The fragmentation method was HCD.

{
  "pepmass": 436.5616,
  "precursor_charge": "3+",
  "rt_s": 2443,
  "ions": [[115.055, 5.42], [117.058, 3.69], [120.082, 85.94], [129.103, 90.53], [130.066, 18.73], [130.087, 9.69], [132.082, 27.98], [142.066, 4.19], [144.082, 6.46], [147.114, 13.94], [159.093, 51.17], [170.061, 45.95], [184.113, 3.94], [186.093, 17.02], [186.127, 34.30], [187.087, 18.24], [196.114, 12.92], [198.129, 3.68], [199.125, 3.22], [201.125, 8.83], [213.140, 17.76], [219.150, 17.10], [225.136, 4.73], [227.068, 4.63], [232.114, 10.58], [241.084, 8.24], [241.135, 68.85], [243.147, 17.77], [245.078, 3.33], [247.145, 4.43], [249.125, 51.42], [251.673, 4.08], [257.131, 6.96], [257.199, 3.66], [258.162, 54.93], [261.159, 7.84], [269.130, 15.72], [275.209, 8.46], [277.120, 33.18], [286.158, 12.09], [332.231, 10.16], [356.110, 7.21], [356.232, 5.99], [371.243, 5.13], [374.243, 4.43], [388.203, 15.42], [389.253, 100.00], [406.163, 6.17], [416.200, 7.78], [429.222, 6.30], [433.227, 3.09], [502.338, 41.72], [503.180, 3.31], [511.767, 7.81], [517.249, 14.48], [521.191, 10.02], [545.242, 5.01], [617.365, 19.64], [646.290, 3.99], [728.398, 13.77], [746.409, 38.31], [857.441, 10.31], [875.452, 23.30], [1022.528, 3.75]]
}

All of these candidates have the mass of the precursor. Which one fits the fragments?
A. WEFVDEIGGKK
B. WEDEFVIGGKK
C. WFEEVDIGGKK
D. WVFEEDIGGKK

Selected: D, WVFEEDIGGKK. Matching the b and y ions to the spectrum gives 7 for A, 6 for B, 7 for C and 13 for D.

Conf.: near certain
Annotated peaks:
389.253: y4
129.103: y1-H2O
120.082: immonium F
258.162: a2
249.125: int. FE-CO
159.093: immonium W
502.338: y5
746.409: y7
277.120: int. FE
875.452: y8
617.365: y6
243.147: int. GGK
219.150: int. VF-CO
147.114: y1
728.398: y7-H2O
286.158: b2
857.441: y8-H2O
332.231: y3
521.191: int. FEED
130.087: y1-NH3
275.209: y2
511.767: y9 2+
429.222: y8-H2O 2+
406.163: int. FEE
356.232: int. IGGK
371.243: y4-H2O
227.068: int. ED-H2O
247.145: int. VF
251.673: y5 2+
1022.528: y9
257.199: y2-H2O
245.078: int. ED
433.227: b3